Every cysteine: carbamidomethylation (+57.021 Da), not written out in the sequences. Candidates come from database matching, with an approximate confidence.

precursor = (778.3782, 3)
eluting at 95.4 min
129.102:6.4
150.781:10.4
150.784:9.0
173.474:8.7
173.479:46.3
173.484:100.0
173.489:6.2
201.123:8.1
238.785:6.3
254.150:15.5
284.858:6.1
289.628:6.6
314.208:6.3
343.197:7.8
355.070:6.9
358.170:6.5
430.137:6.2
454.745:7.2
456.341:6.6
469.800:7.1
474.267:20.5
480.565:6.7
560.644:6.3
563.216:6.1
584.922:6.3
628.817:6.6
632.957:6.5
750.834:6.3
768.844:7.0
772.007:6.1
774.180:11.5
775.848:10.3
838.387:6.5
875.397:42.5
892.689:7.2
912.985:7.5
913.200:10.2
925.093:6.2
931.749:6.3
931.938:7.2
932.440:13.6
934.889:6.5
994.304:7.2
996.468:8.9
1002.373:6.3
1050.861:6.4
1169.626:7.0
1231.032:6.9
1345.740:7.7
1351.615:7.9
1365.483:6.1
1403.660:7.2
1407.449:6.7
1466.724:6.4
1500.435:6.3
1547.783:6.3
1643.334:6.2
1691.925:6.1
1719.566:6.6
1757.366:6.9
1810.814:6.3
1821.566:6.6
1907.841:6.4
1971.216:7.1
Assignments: 201.123 = b2; 254.150 = b3-18; 343.197 = b4; 474.267 = y4; 775.848 = y13^2; 875.397 = y15^2; 931.938 = y16^2; 932.440 = y16^2 isotope
Hits: {"ISAAQIAQSINM(ox)EDSHFPTTR": "good"}
Elemental formula: C98H157N29O35S; Precursor error: +0.4 ppm; Bonds covered: 6 of 20; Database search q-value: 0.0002; Protein match: Aromatic amino acid beta-eliminating lyase/threonine aldolase domain-containing protein (CHLRE_10g423550v5, A8ICF1); Neutral mass: 2332.113 Da

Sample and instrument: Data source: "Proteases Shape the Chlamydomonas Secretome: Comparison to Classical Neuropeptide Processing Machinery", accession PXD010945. Taxonomy: Chlamydomonas reinhardtii. Soluble mating secretome separated by SDS-PAGE, gel slices in-gel digested with trypsin; nanoUPLC C18 reversed-phase, 3-35% acetonitrile gradient, Orbitrap Fusion DDA; Mascot search. The protein sample was treated with trypsin for digestion. Acquisition: HCD on Orbitrap Fusion.